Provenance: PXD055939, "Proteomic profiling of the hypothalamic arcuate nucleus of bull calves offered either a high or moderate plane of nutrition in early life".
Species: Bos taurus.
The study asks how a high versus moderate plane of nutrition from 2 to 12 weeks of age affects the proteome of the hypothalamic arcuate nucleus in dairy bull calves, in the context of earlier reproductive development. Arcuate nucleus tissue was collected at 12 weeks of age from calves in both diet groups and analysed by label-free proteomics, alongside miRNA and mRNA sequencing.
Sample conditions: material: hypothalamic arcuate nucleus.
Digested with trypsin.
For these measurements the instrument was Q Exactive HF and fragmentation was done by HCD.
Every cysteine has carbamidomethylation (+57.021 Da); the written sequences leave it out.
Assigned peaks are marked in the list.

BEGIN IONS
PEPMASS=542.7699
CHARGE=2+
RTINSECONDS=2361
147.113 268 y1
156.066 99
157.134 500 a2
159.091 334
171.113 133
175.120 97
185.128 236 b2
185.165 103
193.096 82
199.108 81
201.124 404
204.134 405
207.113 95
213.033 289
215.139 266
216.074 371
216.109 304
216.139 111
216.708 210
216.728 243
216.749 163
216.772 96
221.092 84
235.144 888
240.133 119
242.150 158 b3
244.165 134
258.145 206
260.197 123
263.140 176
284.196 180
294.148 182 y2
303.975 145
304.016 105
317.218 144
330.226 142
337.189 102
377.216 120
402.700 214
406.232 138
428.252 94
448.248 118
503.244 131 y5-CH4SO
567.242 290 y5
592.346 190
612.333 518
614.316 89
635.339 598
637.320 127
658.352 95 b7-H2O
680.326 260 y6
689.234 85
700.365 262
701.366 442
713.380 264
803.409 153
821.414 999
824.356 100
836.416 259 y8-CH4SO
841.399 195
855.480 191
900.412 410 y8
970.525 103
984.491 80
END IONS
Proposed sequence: ALGYITGDM(ox)K
Reliability: 99%
Also possible: n/a
Formula: C47H77N11O16S
Cleavages seen: 6 of 9
Species: Bos taurus
Measured neutral mass: 1083.525 Da
Order taken from the database: A1-L2, T6-D8